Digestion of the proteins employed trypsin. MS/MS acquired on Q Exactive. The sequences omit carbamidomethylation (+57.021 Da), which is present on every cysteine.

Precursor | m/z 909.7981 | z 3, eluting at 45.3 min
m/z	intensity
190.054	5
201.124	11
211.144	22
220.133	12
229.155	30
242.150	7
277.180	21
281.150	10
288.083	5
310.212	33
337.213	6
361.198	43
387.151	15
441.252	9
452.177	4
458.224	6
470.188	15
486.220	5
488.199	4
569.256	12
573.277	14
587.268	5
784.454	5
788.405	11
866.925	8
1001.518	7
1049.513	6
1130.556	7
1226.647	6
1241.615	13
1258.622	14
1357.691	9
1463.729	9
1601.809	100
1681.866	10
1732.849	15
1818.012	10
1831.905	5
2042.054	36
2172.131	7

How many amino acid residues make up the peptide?
It contains 24 residues.

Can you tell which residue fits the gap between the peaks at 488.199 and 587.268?
Observed 99.069, residue mass 99.068, matched to valine (V).

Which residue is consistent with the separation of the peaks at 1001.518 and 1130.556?
The match is glutamate (E): gap 129.038, residue mass 129.043.

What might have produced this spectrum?
TVGDDVVPLVMPFVQENVSKPDWR
Probability: 0.99
Other contenders: -

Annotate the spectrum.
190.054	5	n/a
201.124	11	b2+
211.144	22	internal-PL
220.133	12	n/a
229.155	30	n/a
242.150	7	n/a
277.180	21	n/a
281.150	10	n/a
288.083	5	internal-GDD
310.212	33	internal-VPL
337.213	6	n/a
361.198	43	y2+
387.151	15	internal-VGDD
441.252	9	internal-PLVM
452.177	4	n/a
458.224	6	n/a
470.188	15	b5-H2O+
486.220	5	n/a
488.199	4	b5+
569.256	12	b6-H2O+
573.277	14	y4+
587.268	5	b6+
784.454	5	n/a
788.405	11	y6+
866.925	8	y14++
1001.518	7	y8+
1049.513	6	n/a
1130.556	7	y9+
1226.647	6	n/a
1241.615	13	n/a
1258.622	14	y10+
1357.691	9	y11+
1463.729	9	n/a
1601.809	100	y13+
1681.866	10	n/a
1732.849	15	y14+
1818.012	10	n/a
1831.905	5	y15+
2042.054	36	y17+
2172.131	7	n/a

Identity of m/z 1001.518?
The signal at m/z 1001.518 corresponds to y8+, namely the last 8 residues (NVSKPDWR), charge 1+.

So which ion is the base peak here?
The peak at m/z 1601.809 comes from y13+, that is, the last 13 residues (PFVQENVSKPDWR), charge 1+.